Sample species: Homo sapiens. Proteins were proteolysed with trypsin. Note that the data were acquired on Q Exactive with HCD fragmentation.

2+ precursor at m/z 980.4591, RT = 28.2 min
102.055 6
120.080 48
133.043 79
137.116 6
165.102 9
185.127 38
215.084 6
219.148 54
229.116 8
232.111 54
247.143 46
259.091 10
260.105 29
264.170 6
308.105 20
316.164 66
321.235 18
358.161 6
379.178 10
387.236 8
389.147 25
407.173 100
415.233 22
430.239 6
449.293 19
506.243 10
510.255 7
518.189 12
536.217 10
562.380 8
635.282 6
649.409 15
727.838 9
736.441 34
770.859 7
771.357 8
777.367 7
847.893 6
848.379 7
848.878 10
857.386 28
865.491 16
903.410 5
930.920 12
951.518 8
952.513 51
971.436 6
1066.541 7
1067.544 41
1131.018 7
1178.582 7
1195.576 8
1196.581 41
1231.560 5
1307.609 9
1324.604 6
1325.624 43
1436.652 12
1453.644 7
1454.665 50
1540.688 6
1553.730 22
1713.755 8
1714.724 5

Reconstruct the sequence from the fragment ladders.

Neutral precursor mass: 1958.904 Da, from m/z 980.4591 at charge 2+.

y series, read from the C-terminus, starting from water plus a proton (19.018):
y1 185.127: +166.109 = R(+10.01)
y2 321.235: +136.108 = K(+8.01)
y3 449.293: +128.058 = Q
y4 562.380: +113.087 = L/I
y5 649.409: +87.029 = S
y6 736.441: +87.032 = S
y8 952.513: +216.072 = perhaps D + T, or E + S (order unknown)
y9 1067.544: +115.031 = D
y10 1196.581: +129.037 = E
y11 1325.624: +129.043 = E
y12 1454.665: +129.041 = E
y13 1553.730: +99.065 = V
y14 1713.755: +160.025 = C(+57.02)
Intact peptide (MH+) less the final y ion: 246.16 = perhaps F + V (order unknown)

The b series goes from the N-terminus, and its starting value is a proton (1.007):
b2 247.143: +246.136 = perhaps F + V (order unknown)
b3 407.173: +160.030 = C(+57.02)
b4 506.243: +99.070 = V
b5 635.282: +129.039 = E

Partial sequence: [246.136 Da]C[+57.0215]VEEED[216.072 Da]SSLQK[+8.0142]R[+10.0083]. L stands for leucine or isoleucine, which have the same mass.

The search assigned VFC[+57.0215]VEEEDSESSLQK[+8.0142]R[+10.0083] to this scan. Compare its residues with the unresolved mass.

The gap of 246.136 is VF, calculated 246.137.
The gap of 216.072 is SE, calculated 216.075.
The peptide's calculated mass is 1958.901 Da.

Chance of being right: 99%
What each peak is: 185.127: y1; 321.235: y2; 449.293: y3; 562.380: y4; 649.409: y5; 736.441: y6; 952.513: y8; 1067.544: y9; 1196.581: y10; 1325.624: y11; 1454.665: y12; 727.838: y12²⁺; 1553.730: y13; 777.367: y13²⁺; 1713.755: y14; 857.386: y14²⁺; 930.920: y15²⁺; 247.143: b2; 407.173: b3; 506.243: b4; 635.282: b5; 1178.582: y10-H2O; 1307.609: y11-H2O; 1436.652: y12-H2O; 848.379: y14-H2O²⁺; 848.878: y14-NH3²⁺; 219.148: a2; 379.178: a3; 229.116: int VE; 232.111: int C[+57.0215]V-CO; 259.091: int EE; 260.105: int C[+57.0215]V; 308.105: int FC[+57.0215]; 358.161: int VEE; 389.147: int C[+57.0215]VE; 518.189: int C[+57.0215]VEE; 536.217: int FC[+57.0215]VE; 102.055: Imm-E; 120.080: Imm-F; 133.043: Imm-C(cam)